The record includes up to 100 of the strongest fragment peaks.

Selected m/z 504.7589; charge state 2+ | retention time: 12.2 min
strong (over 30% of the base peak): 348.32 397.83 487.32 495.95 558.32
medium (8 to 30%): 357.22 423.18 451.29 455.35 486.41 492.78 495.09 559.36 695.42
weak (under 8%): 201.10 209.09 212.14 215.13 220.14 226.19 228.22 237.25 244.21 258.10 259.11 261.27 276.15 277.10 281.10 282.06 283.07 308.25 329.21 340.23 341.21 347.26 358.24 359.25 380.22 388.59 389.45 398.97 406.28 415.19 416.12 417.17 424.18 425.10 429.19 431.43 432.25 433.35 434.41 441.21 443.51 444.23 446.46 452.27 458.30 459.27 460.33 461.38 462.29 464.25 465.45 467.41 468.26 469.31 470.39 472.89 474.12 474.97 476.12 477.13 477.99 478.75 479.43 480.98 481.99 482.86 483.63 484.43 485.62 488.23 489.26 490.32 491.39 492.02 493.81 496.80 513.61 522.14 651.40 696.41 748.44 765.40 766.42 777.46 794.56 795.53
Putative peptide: VDVHAENPK (near certain)
Calculated mass: 1007.5036 Da | Bonds covered: 7 of 8 | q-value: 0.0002 | Observed mass: 1007.503 Da | Residues whose order the peaks leave open: P8-K9
Ions assigned: 215.13 -> b2+ | 244.21 -> y2+ | 341.21 -> y3-NH3+ | 348.32 -> y6++ | 397.83 -> y7++ | 433.35 -> b4-H2O+ | 451.29 -> b4+ | 452.27 -> b4+ isotope | 455.35 -> y8++ | 469.31 -> y4-H2O+ | 487.32 -> y4+ | 488.23 -> y4+ isotope | 495.95 -> precursor-H2O++ | 558.32 -> y5+ | 559.36 -> y5+ isotope | 651.40 -> b6+ | 695.42 -> y6+ | 696.41 -> y6+ isotope | 765.40 -> b7+ | 766.42 -> b7+ isotope | 777.46 -> y7-NH3+ | 794.56 -> y7+ | 795.53 -> y7+ isotope

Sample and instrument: Organism(s): Haloferax volcanii. Cells lysed by sonication; cytosolic and membrane fractions separated by ultracentrifugation; 20 µg protein by 1D SDS-PAGE, 10 gel slices, in-gel trypsin digestion; C18 nano-LC (EASY-nLC II), 86 min gradient, LTQ Orbitrap Velos Pro, label-free. Conditions of this sample: strain: H66; genotype: wild type; material: cells; extract: cytosolic fraction; medium: Hv-Ca medium with uracil; time: exponential phase (OD650 0.6-0.74). The protein sample was treated with trypsin for digestion. Acquisition details: instrument LTQ Orbitrap Velos, fragmentation CID. Fragment masses are of low resolution, good to about 0.5 m/z.